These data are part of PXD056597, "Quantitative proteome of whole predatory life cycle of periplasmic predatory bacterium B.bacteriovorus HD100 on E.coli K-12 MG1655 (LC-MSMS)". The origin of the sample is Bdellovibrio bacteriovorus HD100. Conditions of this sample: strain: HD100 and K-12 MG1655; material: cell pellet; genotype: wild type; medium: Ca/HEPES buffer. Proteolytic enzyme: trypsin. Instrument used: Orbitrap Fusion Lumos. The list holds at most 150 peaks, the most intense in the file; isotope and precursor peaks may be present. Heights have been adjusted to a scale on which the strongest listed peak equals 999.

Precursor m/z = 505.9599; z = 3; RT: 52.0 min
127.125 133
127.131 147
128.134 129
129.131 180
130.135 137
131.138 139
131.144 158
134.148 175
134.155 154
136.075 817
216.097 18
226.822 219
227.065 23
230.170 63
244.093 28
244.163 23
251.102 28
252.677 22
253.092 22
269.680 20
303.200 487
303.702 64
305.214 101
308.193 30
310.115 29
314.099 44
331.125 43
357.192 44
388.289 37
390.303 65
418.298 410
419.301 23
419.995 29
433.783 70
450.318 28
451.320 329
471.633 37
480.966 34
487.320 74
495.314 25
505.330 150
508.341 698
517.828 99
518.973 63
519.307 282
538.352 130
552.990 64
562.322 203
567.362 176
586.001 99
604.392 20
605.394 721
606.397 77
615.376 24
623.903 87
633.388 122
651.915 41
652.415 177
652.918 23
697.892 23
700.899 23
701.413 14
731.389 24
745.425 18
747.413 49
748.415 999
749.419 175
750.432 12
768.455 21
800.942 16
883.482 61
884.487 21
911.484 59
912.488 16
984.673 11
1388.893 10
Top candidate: [+304.2071]-LSQDYPGK[+304.2071]
Certainty: confident
Modifications: a TMTpro tag on the N-terminus and a TMTpro tag on K8 | Chemical formula: C56[13C]14H112N12[15N]4O20 | Theoretical neutral mass: 1514.8590 Da | Error: -0.7 ppm | Cleavages seen: 6 of 7 | Source protein: uroporphyrinogen decarboxylase (hemE, Q6MHT6) | Protein positions: 220-227 | Species: Bdellovibrio bacteriovorus | Precursor neutral mass: 1514.858 Da
Annotated peaks: b4 at 748.415, imm(Y) at 136.075, y3 at 605.394, y2 at 508.341, y3 2+ at 303.200, b1 at 418.298, y1 at 451.320, reporter ion at 129.131, reporter ion at 134.148, b4 13C at 749.419, reporter ion at 131.144, reporter ion at 134.155, reporter ion at 127.131, reporter ion at 131.138, reporter ion at 130.135, reporter ion at 127.125, reporter ion at 128.134, b3 at 633.388, intact tag at 305.214, y3 13C at 606.397, b2-H2O at 487.320, a1 at 390.303, y3 2+ 13C at 303.702, y5 at 883.482, b5 at 911.484, int. SQD at 331.125, int. QD at 244.093, b4-NH3 at 731.389, b3-H2O at 615.376, b1 13C at 419.301, y4 at 768.455, y5 13C at 884.487, int. SQ at 216.097, b5 13C at 912.488